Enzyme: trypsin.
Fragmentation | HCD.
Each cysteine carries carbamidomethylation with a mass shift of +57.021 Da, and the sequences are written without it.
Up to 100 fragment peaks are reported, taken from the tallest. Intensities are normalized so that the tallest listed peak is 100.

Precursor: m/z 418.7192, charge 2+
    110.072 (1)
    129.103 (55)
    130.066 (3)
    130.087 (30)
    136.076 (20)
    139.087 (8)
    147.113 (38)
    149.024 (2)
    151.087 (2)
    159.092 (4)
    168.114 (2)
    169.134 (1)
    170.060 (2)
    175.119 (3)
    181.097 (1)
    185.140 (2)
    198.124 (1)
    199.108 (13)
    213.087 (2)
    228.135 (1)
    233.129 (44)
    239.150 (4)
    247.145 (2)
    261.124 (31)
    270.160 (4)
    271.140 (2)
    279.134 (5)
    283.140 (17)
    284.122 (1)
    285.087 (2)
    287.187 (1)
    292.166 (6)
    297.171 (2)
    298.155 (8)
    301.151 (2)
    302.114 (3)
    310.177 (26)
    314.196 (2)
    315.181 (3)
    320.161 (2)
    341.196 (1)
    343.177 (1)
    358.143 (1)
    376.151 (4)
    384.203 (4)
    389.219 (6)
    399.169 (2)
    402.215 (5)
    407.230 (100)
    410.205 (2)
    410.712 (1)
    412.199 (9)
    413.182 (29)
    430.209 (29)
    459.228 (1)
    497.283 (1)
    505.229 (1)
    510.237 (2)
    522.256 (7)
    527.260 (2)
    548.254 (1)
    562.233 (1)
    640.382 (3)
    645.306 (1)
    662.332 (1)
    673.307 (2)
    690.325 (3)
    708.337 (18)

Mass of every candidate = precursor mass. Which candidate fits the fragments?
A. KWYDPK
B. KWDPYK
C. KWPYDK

B, which is KWDPYK. How many b and y ions does each candidate match? 5 for A, 9 for B and 5 for C.

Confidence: 99%
Annotation: 129.103: y1-H2O, 130.087: y1-NH3, 136.076: Y immonium, 147.113: y1, 159.092: W immonium, 213.087: internal DP, 233.129: internal PY-CO, 261.124: internal PY, 287.187: a2, 292.166: y2-H2O, 297.171: b2-H2O, 298.155: b2-NH3, 302.114: internal WD, 310.177: y2, 315.181: b2, 376.151: internal DPY, 389.219: y3-H2O, 399.169: internal WDP, 402.215: a3, 407.230: y3, 410.205: prec-NH3++, 412.199: b3-H2O, 413.182: b3-NH3, 430.209: b3, 505.229: y4-NH3, 510.237: b4-NH3, 522.256: y4, 527.260: b4, 562.233: internal WDPY, 662.332: a5, 690.325: b5, 708.337: y5